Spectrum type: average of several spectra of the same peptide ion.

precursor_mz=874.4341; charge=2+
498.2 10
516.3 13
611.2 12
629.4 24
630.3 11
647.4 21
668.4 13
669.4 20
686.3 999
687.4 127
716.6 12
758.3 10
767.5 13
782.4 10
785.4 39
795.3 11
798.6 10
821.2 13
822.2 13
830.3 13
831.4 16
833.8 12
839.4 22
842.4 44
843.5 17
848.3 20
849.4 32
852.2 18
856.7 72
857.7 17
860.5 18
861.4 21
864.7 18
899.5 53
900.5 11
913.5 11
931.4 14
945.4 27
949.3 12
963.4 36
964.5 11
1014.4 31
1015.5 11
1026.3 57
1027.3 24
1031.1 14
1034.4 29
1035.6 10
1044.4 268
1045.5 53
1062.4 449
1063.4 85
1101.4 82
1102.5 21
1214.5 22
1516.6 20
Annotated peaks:
b6-H2O: 629.4
b6-H2O 13C: 630.3
b6: 647.4
y6-NH3: 669.4
y6: 686.3
y6 13C: 687.4
y7: 785.4
y8: 842.4
y8 13C: 843.5
b8: 849.4
y9: 899.5
y9 13C: 900.5
b10-H2O: 945.4
b10: 963.4
b10 13C: 964.5
y10: 1014.4
y10 13C: 1015.5
b11-H2O: 1044.4
b11: 1062.4
b11 13C: 1063.4
y11: 1101.4
y11 13C: 1102.5
y12: 1214.5
Matches:
  TLTFAISDGGVPNNEGR [99%]
Elemental formula: C74H118N22O27; Calculated mass: 1746.8537 Da; Cleavages seen: 7 of 16; Source protein: Alanine--tRNA ligase (ala1, O13914)

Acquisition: Sample from Schizosaccharomyces pombe. The peptide ions were fragmented by CID. Fragment masses are of low resolution, good to about 0.5 m/z.